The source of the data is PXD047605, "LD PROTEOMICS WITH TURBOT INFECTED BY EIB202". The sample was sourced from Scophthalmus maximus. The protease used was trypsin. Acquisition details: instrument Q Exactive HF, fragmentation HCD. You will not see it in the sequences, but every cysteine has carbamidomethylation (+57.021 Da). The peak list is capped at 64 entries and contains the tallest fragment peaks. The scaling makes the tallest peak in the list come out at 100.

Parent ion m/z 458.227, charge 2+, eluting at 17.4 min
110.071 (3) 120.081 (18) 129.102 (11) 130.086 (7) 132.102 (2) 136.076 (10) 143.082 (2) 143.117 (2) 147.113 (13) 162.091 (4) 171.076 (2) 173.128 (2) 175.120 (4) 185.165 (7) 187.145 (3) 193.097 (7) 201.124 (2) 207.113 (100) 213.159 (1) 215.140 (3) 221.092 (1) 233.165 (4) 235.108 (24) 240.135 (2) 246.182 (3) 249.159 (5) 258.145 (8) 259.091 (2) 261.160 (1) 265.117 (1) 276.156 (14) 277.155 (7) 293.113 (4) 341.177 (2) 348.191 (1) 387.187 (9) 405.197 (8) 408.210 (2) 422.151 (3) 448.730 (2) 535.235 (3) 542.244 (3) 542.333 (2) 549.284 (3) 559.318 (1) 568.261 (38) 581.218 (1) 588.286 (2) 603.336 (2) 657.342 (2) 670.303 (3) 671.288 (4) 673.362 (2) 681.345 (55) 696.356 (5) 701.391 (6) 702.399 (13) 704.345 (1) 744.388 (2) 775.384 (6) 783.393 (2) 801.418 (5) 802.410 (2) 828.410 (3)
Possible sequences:
1. SFIYEEK (confidence 99%)
Chemical formula: C43H62N8O14
Intensity explained: 73%
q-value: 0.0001
Measured neutral mass: 914.439 Da
Order not shown by the fragments: none
Interpreted peaks:
110.071 (3) [none] 120.081 (18) [imm(F)] 129.102 (11) [y1-H2O] 130.086 (7) [y1-NH3] 132.102 (2) [none] 136.076 (10) [imm(Y)] 143.082 (2) [none] 143.117 (2) [none] 147.113 (13) [y1] 162.091 (4) [none] 171.076 (2) [none] 173.128 (2) [none] 175.120 (4) [none] 185.165 (7) [none] 187.145 (3) [none] 193.097 (7) [none] 201.124 (2) [none] 207.113 (100) [a2] 213.159 (1) [none] 215.140 (3) [none] 221.092 (1) [none] 233.165 (4) [int. FI-CO] 235.108 (24) [b2] 240.135 (2) [none] 246.182 (3) [none] 249.159 (5) [int. IY-CO] 258.145 (8) [y2-H2O] 259.091 (2) [int. EE] 261.160 (1) [int. FI] 265.117 (1) [int. YE-CO] 276.156 (14) [y2] 277.155 (7) [int. IY] 293.113 (4) [int. YE] 341.177 (2) [y5²⁺] 348.191 (1) [b3] 387.187 (9) [y3-H2O] 405.197 (8) [y3] 408.210 (2) [none] 422.151 (3) [none] 448.730 (2) [none] 535.235 (3) [none] 542.244 (3) [none] 542.333 (2) [none] 549.284 (3) [none] 559.318 (1) [none] 568.261 (38) [y4] 581.218 (1) [none] 588.286 (2) [none] 603.336 (2) [none] 657.342 (2) [none] 670.303 (3) [none] 671.288 (4) [none] 673.362 (2) [none] 681.345 (55) [y5] 696.356 (5) [none] 701.391 (6) [none] 702.399 (13) [none] 704.345 (1) [none] 744.388 (2) [none] 775.384 (6) [none] 783.393 (2) [none] 801.418 (5) [none] 802.410 (2) [none] 828.410 (3) [y6]